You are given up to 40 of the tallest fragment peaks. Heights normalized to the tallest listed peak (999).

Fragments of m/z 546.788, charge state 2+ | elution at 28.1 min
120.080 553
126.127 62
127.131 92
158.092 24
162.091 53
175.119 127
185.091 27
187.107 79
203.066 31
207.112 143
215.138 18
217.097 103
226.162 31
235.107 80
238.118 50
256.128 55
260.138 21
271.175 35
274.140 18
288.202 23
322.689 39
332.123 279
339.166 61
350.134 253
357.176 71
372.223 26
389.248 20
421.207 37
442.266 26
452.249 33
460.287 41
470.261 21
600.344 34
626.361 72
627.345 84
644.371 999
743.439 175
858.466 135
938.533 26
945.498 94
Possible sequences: {"FSDVPSATLR": "99%"}
PTMs: none; Intensity explained: 86%; Protein match: Flavin-dependent thymidylate synthase (thyX, A0AA45L4B1); Protein positions: 154-163; Observed mass: 1091.561 Da
Explained peaks:
175.12 → y1
288.20 → y2
389.25 → y3
460.29 → y4
644.37 → y6
322.69 → y6^2
743.44 → y7
372.22 → y7^2
858.47 → y8
945.50 → y9
235.11 → b2
350.13 → b3
158.09 → y1-17
271.18 → y2-17
626.36 → y6-18
627.35 → y6-17
217.10 → b2-18
332.12 → b3-18
207.11 → a2
185.09 → internal PS
203.07 → internal SD
215.14 → internal TL
238.12 → internal PSA-18
256.13 → internal PSA
357.18 → internal PSAT
470.26 → internal PSATL
120.08 → imm(F)

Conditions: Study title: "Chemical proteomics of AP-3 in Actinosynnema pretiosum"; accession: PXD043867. Source species: Actinosynnema pretiosum. Conditions of this sample: strain: ATCC 31280; material: mycelium cell lysate; genotype: wild type; extract: photoaffinity probe pull-down, streptavidin enrichment; tmt mix: dead-YNE control probe (126) and QG-YNE AP-3 probe (127). Protease used: trypsin. Acquisition: HCD on Orbitrap Fusion Lumos.